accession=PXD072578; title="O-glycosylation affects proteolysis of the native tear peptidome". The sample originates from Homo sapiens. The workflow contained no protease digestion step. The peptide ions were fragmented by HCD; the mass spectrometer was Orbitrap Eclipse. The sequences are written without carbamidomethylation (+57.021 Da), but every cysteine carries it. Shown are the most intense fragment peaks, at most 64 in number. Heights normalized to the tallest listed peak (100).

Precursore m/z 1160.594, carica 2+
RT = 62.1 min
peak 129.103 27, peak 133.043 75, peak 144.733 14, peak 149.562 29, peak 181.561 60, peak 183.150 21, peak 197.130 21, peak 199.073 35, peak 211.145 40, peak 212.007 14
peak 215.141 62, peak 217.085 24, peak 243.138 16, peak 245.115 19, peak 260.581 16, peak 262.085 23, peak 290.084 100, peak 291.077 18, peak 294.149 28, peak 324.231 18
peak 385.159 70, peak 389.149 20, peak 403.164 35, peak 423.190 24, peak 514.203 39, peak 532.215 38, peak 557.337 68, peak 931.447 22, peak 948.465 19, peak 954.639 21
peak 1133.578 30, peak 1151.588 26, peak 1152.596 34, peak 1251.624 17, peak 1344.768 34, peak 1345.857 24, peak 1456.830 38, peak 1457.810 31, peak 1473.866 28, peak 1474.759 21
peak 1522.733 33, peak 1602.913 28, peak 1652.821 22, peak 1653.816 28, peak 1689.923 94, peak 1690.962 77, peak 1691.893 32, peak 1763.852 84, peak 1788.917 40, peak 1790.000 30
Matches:
1) EICEVSEENYIRLKPLLNT - 0.90
Modifications: only the fixed ones
Molecular formula: C101H166N26O34S
Monoisotopic mass: 2319.1780 Da
Explained intensity: 40%
Cleavages seen: 9 of 18
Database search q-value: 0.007
Protein match: Transcobalamin-1 (TCN1, P20061)
Location: 24-42
Taxon: Homo sapiens
Stretches of unproven order: E1-I2, E8-I11, L13-K14, P15-T19
Peaks accounted for: 557.337 y5; 954.639 y8 +RLK; 1473.866 y12; 1602.913 y13 +E; 1689.923 y14 +S; 243.138 b2 +EI; 403.164 b3 +C; 532.215 b4 +E; 1522.733 b12; 217.085 y2-NH3; 1456.830 y12-NH3; 385.159 b3-H2O; 514.203 b4-H2O; 215.141 a2; 1151.588 precursor-H2O²⁺; 324.231 internal PLL; 133.043 immonium C(cam)